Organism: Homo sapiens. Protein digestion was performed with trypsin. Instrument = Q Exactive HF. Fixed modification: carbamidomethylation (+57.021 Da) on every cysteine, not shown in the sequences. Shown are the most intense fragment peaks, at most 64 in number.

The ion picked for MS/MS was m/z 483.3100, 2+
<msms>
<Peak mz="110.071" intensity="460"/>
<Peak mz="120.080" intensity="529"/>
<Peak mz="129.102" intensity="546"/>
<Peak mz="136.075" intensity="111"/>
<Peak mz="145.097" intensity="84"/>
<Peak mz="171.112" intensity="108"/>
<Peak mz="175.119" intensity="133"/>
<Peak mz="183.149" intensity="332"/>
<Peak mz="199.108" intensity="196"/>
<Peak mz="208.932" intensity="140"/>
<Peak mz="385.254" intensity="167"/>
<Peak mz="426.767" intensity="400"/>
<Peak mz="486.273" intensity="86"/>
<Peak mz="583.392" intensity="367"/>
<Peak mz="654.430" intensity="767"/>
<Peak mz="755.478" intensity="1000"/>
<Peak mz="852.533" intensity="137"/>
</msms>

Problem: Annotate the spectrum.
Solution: 175.119 (y1 +R); 385.254 (y3 +PL); 583.392 (y5 +VV); 654.430 (y6 +A); 755.478 (y7 +T); 852.533 (y8 +P); 426.767 (y8^2+); 183.149 (a2); 171.112 (int AV); 199.108 (int PT)

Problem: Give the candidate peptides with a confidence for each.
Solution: LPTAVVPLR, secure